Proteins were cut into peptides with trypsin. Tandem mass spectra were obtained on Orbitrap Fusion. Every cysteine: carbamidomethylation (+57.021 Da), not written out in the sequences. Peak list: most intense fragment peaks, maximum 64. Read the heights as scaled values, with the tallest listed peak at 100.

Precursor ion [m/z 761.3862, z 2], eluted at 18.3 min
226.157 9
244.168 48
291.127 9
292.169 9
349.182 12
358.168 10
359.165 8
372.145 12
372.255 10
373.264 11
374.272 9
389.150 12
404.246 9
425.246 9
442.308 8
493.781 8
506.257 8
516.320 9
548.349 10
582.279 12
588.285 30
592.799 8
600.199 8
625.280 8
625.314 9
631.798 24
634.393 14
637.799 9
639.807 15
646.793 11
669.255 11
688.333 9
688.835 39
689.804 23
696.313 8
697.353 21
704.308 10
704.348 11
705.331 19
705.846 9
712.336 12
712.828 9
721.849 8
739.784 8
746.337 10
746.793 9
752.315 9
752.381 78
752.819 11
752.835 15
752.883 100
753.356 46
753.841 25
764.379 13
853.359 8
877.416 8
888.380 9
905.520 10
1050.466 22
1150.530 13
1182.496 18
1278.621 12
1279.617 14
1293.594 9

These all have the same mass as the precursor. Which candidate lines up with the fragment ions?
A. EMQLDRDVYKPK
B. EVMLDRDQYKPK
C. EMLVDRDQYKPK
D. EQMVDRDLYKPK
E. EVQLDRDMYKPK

A = EMQLDRDVYKPK.

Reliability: 99%
Identified fragments:
226.157: y2-H2O
244.168: y2
372.255: y3
389.150: b3
634.393: y5
639.807: b10^2
688.333: b11^2
752.381: parent-H2O^2
752.883: parent-NH3^2
888.380: b7
905.520: y7
1150.530: b9
1278.621: b10
1279.617: b10+i